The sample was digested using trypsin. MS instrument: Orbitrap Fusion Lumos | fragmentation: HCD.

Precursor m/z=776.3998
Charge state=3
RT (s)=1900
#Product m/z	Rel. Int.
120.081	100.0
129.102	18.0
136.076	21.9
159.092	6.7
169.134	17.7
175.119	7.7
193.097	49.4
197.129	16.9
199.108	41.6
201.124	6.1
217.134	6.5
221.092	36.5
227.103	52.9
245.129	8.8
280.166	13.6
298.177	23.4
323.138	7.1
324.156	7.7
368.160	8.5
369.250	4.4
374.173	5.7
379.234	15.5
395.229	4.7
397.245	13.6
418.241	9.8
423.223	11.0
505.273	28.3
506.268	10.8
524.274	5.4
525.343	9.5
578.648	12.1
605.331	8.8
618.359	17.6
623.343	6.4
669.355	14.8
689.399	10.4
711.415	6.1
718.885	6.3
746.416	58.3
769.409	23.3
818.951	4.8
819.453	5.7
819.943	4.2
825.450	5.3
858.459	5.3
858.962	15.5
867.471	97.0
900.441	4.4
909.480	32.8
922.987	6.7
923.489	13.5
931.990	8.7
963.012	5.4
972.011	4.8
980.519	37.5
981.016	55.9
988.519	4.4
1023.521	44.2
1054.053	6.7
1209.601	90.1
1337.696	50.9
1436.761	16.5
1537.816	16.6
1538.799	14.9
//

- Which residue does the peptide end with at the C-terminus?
  Arginine, written R.

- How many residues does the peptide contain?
  It has 21 residues.

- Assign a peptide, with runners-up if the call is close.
  - GYFPEPVTVKWNYGALSSGVR (0.99)

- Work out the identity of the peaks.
  y1 = 175.119 | y4 = 418.241 | y5 = 505.273 | y6 = 618.359 | y7 = 689.399 | y8 = 746.416 | y9 = 909.480 | y10 = 1023.521 | y11 = 1209.601 | y12 = 1337.696 | y12^2 = 669.355 | y13 = 1436.761 | y13^2 = 718.885 | y14 = 1537.816 | y14^2 = 769.409 | y15^2 = 818.951 | y16^2 = 867.471 | y17^2 = 931.990 | y18^2 = 980.519 | y19^2 = 1054.053 | b2 = 221.092 | b3 = 368.160 | y16-H2O^2 = 858.459 | y16-NH3^2 = 858.962 | y17-H2O^2 = 922.987 | y18-NH3^2 = 972.011 | a2 = 193.097 | PV-CO internal = 169.134 | PV internal = 197.129 | PE-CO internal = 199.108 | VT internal = 201.124 | FP-CO internal = 217.134 | PE internal = 227.103 | FP internal = 245.129 | PVT-H2O internal = 280.166 | PVT internal = 298.177 | PEP internal = 324.156 | FPE internal = 374.173 | PVTV internal = 397.245 | PEPV internal = 423.223 | PEPVT internal = 524.274 | PVTVK internal = 525.343 | PEPVTV internal = 623.343 | PVTVKW internal = 711.415 | imm F = 120.081 | imm Y = 136.076 | imm W = 159.092 | y15^2+i = 819.453 | y17-H2O^2+i = 923.489 | y18^2+i = 981.016

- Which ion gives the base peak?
  The peak at m/z 120.081 belongs to imm F, i.e. the immonium ion of phenylalanine.